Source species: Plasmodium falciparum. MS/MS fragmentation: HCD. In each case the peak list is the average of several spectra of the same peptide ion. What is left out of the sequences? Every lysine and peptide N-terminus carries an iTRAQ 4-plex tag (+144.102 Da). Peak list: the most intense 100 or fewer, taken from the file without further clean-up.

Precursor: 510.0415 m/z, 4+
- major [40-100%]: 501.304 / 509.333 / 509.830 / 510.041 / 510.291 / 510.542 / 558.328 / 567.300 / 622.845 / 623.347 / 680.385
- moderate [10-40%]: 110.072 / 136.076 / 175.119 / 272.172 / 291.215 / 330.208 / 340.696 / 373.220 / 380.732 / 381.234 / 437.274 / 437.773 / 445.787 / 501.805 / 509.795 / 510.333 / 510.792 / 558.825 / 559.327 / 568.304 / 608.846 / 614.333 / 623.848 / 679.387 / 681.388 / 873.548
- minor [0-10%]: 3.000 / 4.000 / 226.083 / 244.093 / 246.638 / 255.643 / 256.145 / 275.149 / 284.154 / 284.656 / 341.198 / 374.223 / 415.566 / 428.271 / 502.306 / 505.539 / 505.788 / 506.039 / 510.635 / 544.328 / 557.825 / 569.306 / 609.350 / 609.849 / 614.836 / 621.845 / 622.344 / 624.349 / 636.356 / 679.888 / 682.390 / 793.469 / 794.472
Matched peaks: 110.072: imm H; 175.119: y1+; 226.083: int. NE-H2O; 244.093: int. NE; 246.638: y4-H2O++; 255.643: y4++; 256.145: y4++ isotope; 272.172: y2+; 275.149: y5-H2O++; 284.154: y5++; 284.656: y5++ isotope; 330.208: b3++; 340.696: y6++; 341.198: y6++ isotope; 373.220: y3+; 374.223: y3+ isotope; 380.732: b4++; 381.234: b4++ isotope; 428.271: b5-H2O++; 437.274: b5++; 437.773: b5++ isotope; 501.304: b6++; 501.805: b6++ isotope; 502.306: b6++ 2nd isotope; 505.539: prec-H2O++++; 505.788: prec-NH3++++; 506.039: prec-NH3++++ isotope; 510.041: prec++++; 510.291: prec++++ isotope; 510.542: prec++++ 2nd isotope; 510.792: prec++++ 3rd isotope; 558.328: b7++; 558.825: b7++ isotope; 559.327: b7++ 2nd isotope; 567.300: y5+; 568.304: y5+ isotope; 569.306: y5+ 2nd isotope; 614.333: b8-NH3++; 614.836: b8-NH3++ isotope; 622.845: b8++; 623.347: b8++ isotope; 623.848: b8++ 2nd isotope; 624.349: b8++ 3rd isotope; 679.387: b9++; 679.888: b9++ isotope; 680.385: y6+; 681.388: y6+ isotope; 682.390: y6+ 2nd isotope; 793.469: y7+; 794.472: y7+ isotope; 873.548: b5+
Proposed sequence: KNQTLQNEILGHTPR
Chance of being right: 0.99
Theoretical neutral mass: 2036.1371 Da; Share of listed intensity explained: 78%; Backbone bonds with an ion: 12 of 14; Order not fixed by the main ion series: K1-Q3